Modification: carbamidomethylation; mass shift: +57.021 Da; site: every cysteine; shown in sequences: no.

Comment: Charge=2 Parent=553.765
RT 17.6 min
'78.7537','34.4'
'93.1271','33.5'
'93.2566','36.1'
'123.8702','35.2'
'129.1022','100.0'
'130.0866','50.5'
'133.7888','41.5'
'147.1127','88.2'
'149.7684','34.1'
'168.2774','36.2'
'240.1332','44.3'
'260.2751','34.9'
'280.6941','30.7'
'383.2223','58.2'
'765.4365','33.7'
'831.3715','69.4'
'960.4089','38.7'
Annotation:
- y1-H2O+, 129.1022
- y1+, 147.1127
- b8+, 831.3715
- y1-NH3+, 130.0866
- b9+, 960.4089
Proposed peptides:
  TDRWGGSAEK - 0.60
Neutral mass: 1105.515 Da

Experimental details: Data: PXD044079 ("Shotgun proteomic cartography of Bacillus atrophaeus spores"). The biological source of the sample is Bacillus atrophaeus ATCC 9372. Sample conditions: strain: ATCC 9372; material: spores; extract: SDS-PAGE single band, trypsin digest. For digestion, trypsin was used. The instrument was Q Exactive HF.